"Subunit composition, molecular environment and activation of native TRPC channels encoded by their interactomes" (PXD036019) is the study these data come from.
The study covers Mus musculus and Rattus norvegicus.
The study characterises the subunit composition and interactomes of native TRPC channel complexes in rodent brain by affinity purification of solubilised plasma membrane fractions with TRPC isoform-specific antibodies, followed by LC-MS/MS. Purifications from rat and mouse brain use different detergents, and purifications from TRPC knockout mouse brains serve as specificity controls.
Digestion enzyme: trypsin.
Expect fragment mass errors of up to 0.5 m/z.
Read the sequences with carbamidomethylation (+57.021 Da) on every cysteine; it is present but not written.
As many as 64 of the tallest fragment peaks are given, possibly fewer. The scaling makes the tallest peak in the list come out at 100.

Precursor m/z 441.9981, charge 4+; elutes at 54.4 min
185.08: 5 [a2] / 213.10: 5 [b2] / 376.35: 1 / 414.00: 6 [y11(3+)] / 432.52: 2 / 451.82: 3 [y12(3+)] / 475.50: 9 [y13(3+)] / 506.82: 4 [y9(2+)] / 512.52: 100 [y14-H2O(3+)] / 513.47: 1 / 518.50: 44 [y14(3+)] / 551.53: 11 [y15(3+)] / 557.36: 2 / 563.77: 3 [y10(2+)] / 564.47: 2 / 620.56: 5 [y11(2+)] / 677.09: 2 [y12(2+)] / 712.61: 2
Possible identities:
* IVEAILNHPAFAEGKR [0.90]
PTMs: none | Theoretical neutral mass: 1763.9683 Da | Error: -2.8 ppm | Matched intensity: 95% | Bond coverage: 7 of 15 | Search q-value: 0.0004 | Observed mass: 1763.963 Da